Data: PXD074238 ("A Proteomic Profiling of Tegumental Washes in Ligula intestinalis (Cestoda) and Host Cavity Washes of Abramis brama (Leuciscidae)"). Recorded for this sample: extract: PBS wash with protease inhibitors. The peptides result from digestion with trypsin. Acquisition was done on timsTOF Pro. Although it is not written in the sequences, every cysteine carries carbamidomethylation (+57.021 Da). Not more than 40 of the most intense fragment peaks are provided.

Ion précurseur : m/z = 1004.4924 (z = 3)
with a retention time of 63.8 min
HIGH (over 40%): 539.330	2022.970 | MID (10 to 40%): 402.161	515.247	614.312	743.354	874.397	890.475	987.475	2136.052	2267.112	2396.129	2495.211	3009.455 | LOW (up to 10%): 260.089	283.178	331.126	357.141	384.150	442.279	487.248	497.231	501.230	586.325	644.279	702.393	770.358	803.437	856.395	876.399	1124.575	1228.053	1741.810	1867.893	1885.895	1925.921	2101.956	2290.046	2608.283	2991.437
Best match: SGDAAIVEM[+15.9949]VPGKPMCVESFSTYPPLGR (50%); else SGDAAIVEMVPGKPM[+15.9949]CVESFSTYPPLGR (35%); else something unlisted (15%)
The peaks do not settle the modification site.
Precursor neutral mass: 3010.455 Da
Annotated peaks (top candidate): 442.279 [y4] | 539.330 [y5] | 702.393 [y6] | 803.437 [y7] | 890.475 [y8] | 1124.575 [y10] | 1925.921 [y17] | 2022.970 [y18] | 260.089 [b3] | 331.126 [b4] | 402.161 [b5] | 515.247 [b6] | 614.312 [b7] | 743.354 [b8] | 384.150 [b5-H2O] | 497.231 [b6-H2O] | 1741.810 [b17-NH3] | 1228.053 [b23-H2O++] | 487.248 [a6] | 283.178 [int PGK]